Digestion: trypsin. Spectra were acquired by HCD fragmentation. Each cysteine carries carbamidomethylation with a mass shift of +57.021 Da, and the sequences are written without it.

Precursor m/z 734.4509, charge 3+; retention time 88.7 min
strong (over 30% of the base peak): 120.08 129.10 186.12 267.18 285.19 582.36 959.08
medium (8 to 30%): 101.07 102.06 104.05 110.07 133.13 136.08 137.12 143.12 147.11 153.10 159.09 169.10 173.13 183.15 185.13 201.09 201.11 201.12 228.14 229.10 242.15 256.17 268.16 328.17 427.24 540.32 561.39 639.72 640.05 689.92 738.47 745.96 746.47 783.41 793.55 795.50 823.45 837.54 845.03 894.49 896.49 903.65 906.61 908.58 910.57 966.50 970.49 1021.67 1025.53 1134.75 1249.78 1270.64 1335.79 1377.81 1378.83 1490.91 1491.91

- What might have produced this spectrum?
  {"GKVPMVVLQDILAVRPPQIK": "99%"}

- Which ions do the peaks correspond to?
  147.11: y(1)
582.36: y(5)
738.47: y(6)
837.54: y(7)
908.58: y(8)
1021.67: y(9)
1134.75: y(10)
1249.78: y(11)
1377.81: y(12)
1490.91: y(13)
745.96: y(13) 2+
795.50: y(14) 2+
845.03: y(15) 2+
910.57: y(16) 2+
959.08: y(17) 2+
639.72: y(17) 3+
186.12: b(2)
285.19: b(3)
129.10: y(1)-H2O
169.10: b(2)-NH3
267.18: b(3)-H2O
268.16: b(3)-NH3
185.13: internal-LA
201.11: internal-PM-CO
229.10: internal-PM
242.15: internal-LQ
328.17: internal-VPM
427.24: internal-VPMV
540.32: internal-PMVVL
101.07: immonium Q
104.05: immonium M
640.05: y(17) 3+ iso1
1491.91: y(13) iso1